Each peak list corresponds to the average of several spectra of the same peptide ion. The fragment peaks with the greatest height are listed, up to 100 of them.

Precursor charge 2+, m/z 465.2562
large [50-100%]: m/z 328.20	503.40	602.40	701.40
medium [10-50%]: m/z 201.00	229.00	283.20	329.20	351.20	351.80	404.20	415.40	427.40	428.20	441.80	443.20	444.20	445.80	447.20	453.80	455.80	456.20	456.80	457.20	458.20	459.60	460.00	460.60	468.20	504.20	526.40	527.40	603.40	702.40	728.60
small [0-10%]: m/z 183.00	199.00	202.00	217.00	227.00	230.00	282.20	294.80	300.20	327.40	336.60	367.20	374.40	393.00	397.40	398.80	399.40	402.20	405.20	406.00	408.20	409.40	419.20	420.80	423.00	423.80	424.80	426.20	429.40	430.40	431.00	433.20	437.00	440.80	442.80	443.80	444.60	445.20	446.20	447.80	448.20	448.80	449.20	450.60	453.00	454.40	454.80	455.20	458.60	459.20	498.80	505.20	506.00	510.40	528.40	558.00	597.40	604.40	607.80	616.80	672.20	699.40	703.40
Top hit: DIVVVNDR [high, 98%]
Mods: none | Intensity explained: 42% | Residues the ladder does not order: D1-I2, N6-R8
Interpreted peaks:
a3 300.20
b3 328.20
y6(2+) 351.20
y3 404.20
y3+i 405.20
b4 427.40
b4+i 428.20
prec-H2O(2+) 456.20
y4 503.40
y4+i 504.20
b5 526.40
y5 602.40
y5+i 603.40
y6 701.40
y6+i 702.40

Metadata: organism=Danio rerio. MS/MS fragmentation: CID. MS2 resolution: low (0.5 m/z tolerance).